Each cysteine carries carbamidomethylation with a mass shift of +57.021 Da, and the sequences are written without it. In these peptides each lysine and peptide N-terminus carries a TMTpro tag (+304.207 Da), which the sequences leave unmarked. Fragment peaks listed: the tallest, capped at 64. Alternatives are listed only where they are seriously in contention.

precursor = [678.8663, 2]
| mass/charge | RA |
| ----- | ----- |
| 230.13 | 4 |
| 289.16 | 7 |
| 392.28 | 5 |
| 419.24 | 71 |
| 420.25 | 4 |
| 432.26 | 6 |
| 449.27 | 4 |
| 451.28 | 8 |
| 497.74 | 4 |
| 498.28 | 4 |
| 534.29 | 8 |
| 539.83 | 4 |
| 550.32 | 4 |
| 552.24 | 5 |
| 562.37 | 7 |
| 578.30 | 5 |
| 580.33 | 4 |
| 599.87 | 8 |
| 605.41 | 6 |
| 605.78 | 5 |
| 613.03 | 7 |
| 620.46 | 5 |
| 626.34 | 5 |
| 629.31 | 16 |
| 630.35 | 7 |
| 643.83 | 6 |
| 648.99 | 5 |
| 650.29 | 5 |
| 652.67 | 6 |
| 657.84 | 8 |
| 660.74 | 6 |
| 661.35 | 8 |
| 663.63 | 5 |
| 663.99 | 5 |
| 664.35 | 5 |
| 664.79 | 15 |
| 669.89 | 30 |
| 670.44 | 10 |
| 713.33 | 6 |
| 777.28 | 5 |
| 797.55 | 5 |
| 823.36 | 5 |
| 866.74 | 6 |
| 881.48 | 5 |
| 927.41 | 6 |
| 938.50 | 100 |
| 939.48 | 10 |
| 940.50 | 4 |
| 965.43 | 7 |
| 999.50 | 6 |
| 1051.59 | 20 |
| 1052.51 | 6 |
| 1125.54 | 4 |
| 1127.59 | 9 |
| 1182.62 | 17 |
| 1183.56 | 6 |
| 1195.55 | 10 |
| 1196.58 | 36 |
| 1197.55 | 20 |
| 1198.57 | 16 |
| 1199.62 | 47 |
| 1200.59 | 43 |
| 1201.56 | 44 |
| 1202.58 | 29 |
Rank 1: SGLNFDIMR
Confidence: 99%
Formula: C53[13C]7H98N14[15N]2O17S | Calculated mass: 1355.7192 Da | Error: -0.9 ppm | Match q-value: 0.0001 | Species: Streptomyces formicae | Order not shown by the fragments: N4-F5
Fragment ions:
- y2-NH3, 289.16
- b1, 392.28
- y3, 419.24
- y3 isotope, 420.25
- b2, 449.27
- b3, 562.37
- y5-NH3, 664.35
- precursor-H2O++, 669.89
- y6-H2O, 777.28
- b5, 823.36
- b6, 938.50
- b6 isotope, 939.48
- y8, 965.43
- b7, 1051.59
- b7 isotope, 1052.51
- b8, 1182.62
- b8 isotope, 1183.56

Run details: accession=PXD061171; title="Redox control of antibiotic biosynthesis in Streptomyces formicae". The material is from Streptomyces formicae. Sample conditions: material: whole-cell biomass; medium: SFM agar; time: 5 days growth. Proteins were cut into peptides with trypsin. Acquired on Orbitrap Eclipse with CID. Fragments were measured at unit resolution, so match them within 0.5 m/z.